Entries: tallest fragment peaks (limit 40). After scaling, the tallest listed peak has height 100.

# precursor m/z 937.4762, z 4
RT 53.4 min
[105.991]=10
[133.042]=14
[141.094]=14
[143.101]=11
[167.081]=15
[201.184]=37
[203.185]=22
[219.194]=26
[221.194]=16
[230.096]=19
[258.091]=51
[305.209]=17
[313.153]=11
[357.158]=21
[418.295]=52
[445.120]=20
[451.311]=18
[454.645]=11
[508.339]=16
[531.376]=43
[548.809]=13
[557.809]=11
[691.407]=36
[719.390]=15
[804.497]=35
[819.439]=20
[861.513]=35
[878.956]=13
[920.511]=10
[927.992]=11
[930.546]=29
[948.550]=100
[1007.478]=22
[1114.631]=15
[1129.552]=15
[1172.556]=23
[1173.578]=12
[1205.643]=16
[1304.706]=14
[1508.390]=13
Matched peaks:
133.04	imm(C(cam))
230.10	int(PC(+57.02)-CO)
258.09	int(PC(+57.02))
305.21	intact tag
357.16	int(PC(+57.02)V)
418.30	b1+
451.31	y1+
508.34	y2+
531.38	b2+
691.41	b3+
719.39	y10++
804.50	b4+
819.44	y12++
861.51	b5+
930.55	b6-H2O+
948.55	b6+
1007.48	y15++
1172.56	y19++
1205.64	b8+
1304.71	b9+
Possible identities: {"(+304.21)-LIC(+57.02)LGSPC(+57.02)VVSGSVC(+57.02)TDAELSEDRTVEGK(+304.21)": "99%"}
Molecular formula: C142[13C]14H264N42[15N]2O55S3 | Precursor error: -0.8 ppm | Intensity explained: 66% | Cleavages seen: 14 of 28 | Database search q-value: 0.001 | Measured neutral mass: 3745.876 Da | Residues the ladder does not order: P7-C8, S11-V14, C15-D17, A18-E19, L20-E27

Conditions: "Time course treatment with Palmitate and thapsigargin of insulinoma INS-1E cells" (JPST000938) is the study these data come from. Material from Rattus rattus was analysed. Recorded for this sample: material: INS-1E insulinoma cells; strain: INS-1E. The peptides result from digestion with trypsin. Fragmentation: HCD; instrument: LTQ Orbitrap Velos.